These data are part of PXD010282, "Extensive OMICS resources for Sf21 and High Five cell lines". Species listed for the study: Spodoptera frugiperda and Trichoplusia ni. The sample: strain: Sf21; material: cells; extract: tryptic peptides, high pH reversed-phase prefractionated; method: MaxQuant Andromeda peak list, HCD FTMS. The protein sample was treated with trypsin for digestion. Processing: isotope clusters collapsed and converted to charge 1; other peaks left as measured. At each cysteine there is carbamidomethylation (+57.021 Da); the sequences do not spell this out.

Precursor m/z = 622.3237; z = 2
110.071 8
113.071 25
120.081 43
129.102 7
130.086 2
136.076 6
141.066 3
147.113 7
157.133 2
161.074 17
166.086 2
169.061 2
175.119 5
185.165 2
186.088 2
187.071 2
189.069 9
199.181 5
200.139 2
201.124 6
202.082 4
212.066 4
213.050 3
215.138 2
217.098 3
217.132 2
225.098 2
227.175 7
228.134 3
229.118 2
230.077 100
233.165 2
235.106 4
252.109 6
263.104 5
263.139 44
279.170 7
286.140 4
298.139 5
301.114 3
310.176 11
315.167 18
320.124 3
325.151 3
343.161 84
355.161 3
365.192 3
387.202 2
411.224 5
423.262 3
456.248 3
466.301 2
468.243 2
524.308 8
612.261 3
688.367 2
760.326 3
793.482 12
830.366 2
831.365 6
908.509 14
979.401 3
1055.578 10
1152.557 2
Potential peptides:
1) GMFDGIVTIYK [99%]
Elemental formula: C58H90N12O16S; Monoisotopic mass: 1242.6318 Da; Precursor error: +0.8 ppm; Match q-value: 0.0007; Order not fixed by the main ion series: G1-M2, G5-V7
Assignments:
110.071 8 ?
113.071 25 ?
120.081 43 imm(F)
129.102 7 y1-H2O
130.086 2 y1-NH3
136.076 6 imm(Y)
141.066 3 ?
147.113 7 y1
157.133 2 ?
161.074 17 a2
166.086 2 ?
169.061 2 ?
175.119 5 ?
185.165 2 ?
186.088 2 ?
187.071 2 ?
189.069 9 b2
199.181 5 ?
200.139 2 ?
201.124 6 ?
202.082 4 ?
212.066 4 ?
213.050 3 ?
215.138 2 ?
217.098 3 ?
217.132 2 ?
225.098 2 ?
227.175 7 ?
228.134 3 ?
229.118 2 ?
230.077 100 ?
233.165 2 ?
235.106 4 ?
252.109 6 ?
263.104 5 ?
263.139 44 ?
279.170 7 ?
286.140 4 int. DGI
298.139 5 ?
301.114 3 ?
310.176 11 y2
315.167 18 ?
320.124 3 int. FDG
325.151 3 ?
343.161 84 ?
355.161 3 ?
365.192 3 ?
387.202 2 ?
411.224 5 ?
423.262 3 y3
456.248 3 ?
466.301 2 ?
468.243 2 ?
524.308 8 y4
612.261 3 ?
688.367 2 ?
760.326 3 ?
793.482 12 y7
830.366 2 ?
831.365 6 ?
908.509 14 y8
979.401 3 ?
1055.578 10 y9
1152.557 2 ?